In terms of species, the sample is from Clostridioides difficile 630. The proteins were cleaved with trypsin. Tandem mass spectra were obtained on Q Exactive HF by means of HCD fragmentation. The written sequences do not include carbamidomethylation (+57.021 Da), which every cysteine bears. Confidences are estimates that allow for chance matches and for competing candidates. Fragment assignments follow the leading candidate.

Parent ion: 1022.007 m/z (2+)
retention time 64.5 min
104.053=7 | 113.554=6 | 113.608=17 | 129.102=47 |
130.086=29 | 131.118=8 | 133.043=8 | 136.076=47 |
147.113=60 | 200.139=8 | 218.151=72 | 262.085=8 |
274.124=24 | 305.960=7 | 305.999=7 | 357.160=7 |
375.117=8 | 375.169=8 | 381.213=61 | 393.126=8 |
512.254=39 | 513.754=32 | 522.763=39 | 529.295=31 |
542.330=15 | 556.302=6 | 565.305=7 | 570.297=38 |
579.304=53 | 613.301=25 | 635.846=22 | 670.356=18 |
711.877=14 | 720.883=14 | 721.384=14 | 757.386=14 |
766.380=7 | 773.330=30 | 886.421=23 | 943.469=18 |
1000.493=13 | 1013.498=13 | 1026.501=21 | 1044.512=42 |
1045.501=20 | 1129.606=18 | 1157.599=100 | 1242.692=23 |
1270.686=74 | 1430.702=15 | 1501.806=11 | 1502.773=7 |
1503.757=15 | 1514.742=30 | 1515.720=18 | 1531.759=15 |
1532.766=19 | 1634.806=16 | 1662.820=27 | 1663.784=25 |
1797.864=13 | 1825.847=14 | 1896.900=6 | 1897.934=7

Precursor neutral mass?
From (m/z − 1.00728) × 2 we get 2041.999 Da.

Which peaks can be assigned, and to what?
147.113,y1
218.151,y2
381.213,y3
512.254,y4
613.301,y5
773.330,y6
886.421,y7
1514.742,y13
274.124,b2
529.295,b4
943.469,b8
1044.512,b9
522.763,b9 2+
1157.599,b10
579.304,b10 2+
1270.686,b11
635.846,b11 2+
1430.702,b12
1531.759,b13
766.380,b13 2+
1662.820,b14
1825.847,b15
1896.900,b16
129.102,y1-H2O
130.086,y1-NH3
200.139,y2-H2O
1026.501,b9-H2O
513.754,b9-H2O 2+
570.297,b10-H2O 2+
757.386,b13-H2O 2+
1129.606,a10
1242.692,a11
1634.806,a14
1797.864,a15
1013.498,p-NH3 2+
262.085,internal CT
357.160,internal ICT-H2O
375.117,internal CTM-H2O
375.169,internal ICT
393.126,internal CTM
104.053,Imm-M
133.043,Imm-C(cam)
136.076,Imm-Y
1532.766,b13 13C

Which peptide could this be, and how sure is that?
LCVRPTSETIICTMYAK
Match confidence: 99%

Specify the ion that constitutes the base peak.
The ion b10 accounts for m/z 1157.599: the first 10 residues (LCVRPTSETI), charge 1+.

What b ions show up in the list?
b2, b4, b8, b9, b10, b11, b12, b13, b14, b15 and b16.